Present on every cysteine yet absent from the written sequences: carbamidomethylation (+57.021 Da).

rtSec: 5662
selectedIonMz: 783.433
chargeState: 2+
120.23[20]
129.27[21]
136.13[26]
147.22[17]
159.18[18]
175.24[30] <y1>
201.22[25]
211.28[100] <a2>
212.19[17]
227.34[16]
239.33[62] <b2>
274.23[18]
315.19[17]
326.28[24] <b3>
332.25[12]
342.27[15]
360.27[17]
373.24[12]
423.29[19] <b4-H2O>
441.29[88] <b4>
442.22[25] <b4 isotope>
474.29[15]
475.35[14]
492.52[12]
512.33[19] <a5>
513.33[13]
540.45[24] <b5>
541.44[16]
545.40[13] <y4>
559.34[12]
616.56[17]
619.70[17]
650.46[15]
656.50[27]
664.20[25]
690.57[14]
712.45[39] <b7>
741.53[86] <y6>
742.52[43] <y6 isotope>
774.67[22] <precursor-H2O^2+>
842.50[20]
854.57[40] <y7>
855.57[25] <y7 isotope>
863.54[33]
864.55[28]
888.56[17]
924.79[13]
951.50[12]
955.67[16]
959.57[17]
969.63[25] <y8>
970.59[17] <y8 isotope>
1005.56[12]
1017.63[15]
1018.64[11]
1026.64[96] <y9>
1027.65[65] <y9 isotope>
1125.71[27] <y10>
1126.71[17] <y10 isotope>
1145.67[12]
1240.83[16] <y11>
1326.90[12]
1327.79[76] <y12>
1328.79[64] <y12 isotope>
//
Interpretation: [+26.0157]-VLSDVGDIPVQEIR - 80%
Observed mass: 1564.851 Da

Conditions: Source organism: Arabidopsis thaliana. Conditions of this sample: material: seedlings; time: 10 days old. For digestion, trypsin was used. The instrument used was Orbitrap Fusion. Fragments were measured at unit resolution, so match them within 0.5 m/z.